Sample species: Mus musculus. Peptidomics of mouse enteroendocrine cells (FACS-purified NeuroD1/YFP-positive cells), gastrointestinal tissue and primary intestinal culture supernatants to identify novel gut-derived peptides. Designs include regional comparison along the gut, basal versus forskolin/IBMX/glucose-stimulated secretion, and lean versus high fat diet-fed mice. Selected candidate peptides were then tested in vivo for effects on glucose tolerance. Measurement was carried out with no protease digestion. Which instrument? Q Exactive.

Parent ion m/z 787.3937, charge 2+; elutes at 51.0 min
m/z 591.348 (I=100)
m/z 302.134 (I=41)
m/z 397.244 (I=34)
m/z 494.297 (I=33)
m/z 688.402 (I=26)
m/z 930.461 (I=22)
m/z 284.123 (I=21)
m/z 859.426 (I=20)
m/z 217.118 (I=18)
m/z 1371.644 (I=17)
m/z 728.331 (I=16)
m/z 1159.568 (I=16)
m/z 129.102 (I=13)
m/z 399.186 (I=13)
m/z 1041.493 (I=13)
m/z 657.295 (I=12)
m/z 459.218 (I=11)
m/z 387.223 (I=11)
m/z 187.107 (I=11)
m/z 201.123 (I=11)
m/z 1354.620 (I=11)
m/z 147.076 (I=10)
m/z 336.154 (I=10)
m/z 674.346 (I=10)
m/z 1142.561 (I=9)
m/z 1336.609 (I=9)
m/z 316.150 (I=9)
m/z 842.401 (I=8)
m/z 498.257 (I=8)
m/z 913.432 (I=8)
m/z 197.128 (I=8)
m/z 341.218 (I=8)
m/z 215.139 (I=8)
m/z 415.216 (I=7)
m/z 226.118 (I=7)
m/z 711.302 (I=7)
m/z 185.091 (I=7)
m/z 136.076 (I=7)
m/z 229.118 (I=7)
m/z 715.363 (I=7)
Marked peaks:
302.13	b3
930.46	y9
284.12	b3-H2O
859.43	y8
1371.64	b13
1159.57	y11
1041.49	y10-NH3
387.22	a4
187.11	b2
1354.62	b13-NH3
674.35	y6
316.15	int(SDL)
842.40	y8-NH3
498.26	b5-H2O
913.43	y9-NH3
415.22	b4
715.36	b7
Proposed sequence: VSDLTQAANKNNDAL
Estimated confidence: confident
Mods: none
Monoisotopic mass: 1572.7744 Da
Error: -1.0 ppm
Share of listed intensity explained: 38%
Bonds covered: 7 of 14
Source protein: Desmin (Des, P31001)
Position in protein: 299-313
Neutral mass: 1572.773 Da
Order not shown by the fragments: V1-S2, T5-Q6, A8-N9, K10-D13, A14-L15